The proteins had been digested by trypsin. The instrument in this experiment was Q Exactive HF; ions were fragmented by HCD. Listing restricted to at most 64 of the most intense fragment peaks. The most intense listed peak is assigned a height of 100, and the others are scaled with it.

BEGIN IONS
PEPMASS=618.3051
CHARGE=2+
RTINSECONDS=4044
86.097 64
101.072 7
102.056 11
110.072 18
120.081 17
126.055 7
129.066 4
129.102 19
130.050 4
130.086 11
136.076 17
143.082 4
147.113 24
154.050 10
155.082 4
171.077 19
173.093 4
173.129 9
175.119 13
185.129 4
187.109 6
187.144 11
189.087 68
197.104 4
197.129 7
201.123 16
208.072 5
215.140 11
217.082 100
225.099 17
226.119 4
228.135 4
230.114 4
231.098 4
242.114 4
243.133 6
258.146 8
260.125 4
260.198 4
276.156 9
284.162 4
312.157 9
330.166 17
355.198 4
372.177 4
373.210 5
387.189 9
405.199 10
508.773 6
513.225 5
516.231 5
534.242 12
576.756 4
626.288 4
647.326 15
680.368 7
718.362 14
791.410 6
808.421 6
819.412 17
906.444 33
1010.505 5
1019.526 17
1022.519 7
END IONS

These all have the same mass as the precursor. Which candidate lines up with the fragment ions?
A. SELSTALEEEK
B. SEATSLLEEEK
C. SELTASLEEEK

Answer: A, SELSTALEEEK.

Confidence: 99%
Labelled peaks: immonium L/I (86.097), immonium E (102.056), y1-H2O (129.102), y1-NH3 (130.086), y1 (147.113), internal TA-H2O (155.082), internal TA (173.093), internal LS-CO (173.129), internal AL (185.129), a2 (189.087), internal LS (201.123), internal EL-CO (215.140), b2 (217.082), internal STA-H2O (242.114), internal EL (243.133), y2-H2O (258.146), internal STA (260.125), y2 (276.156), b3-H2O (312.157), b3 (330.166), internal LEE (372.177), internal LSTA (373.210), y3-H2O (387.189), y3 (405.199), y4-H2O (516.231), y4 (534.242), y5 (647.326), y6 (718.362), y7 (819.412), y8 (906.444), y9 (1019.526)